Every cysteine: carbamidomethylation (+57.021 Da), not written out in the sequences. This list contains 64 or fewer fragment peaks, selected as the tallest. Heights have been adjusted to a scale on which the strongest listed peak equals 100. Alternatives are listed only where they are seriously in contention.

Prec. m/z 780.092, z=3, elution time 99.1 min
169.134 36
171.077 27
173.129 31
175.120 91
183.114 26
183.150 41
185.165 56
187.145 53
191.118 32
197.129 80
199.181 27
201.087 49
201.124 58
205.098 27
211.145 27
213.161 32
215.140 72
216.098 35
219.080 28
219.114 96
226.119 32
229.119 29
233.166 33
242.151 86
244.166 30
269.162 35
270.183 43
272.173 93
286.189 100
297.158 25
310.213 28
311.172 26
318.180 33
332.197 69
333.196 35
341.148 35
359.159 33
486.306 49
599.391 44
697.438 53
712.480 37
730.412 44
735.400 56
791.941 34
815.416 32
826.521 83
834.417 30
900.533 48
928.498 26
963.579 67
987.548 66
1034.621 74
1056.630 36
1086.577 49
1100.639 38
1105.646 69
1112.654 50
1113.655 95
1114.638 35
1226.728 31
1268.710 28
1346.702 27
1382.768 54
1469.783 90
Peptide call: GVIQSAAELSGGYAAHNLLSLPR[Methyl] (0.75); alternatively other (0.25)
Observed mass: 2337.254 Da
Assigned peaks: 286.189 y2, 486.306 y4, 599.391 y5, 712.480 y6, 826.521 y7, 963.579 y8, 1034.621 y9, 1105.646 y10, 1268.710 y11, 1382.768 y13, 1469.783 y14, 735.400 y14++, 791.941 y15++, 270.183 b3, 269.162 y2-NH3, 359.159 int(SAAE)

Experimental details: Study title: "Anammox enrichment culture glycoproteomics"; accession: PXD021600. Species listed for the study: Candidatus Kuenenia stuttgartensis and Candidatus Brocadia sapporoensis. Enzyme used for proteolysis: trypsin. Which instrument and fragmentation? Q Exactive and HCD.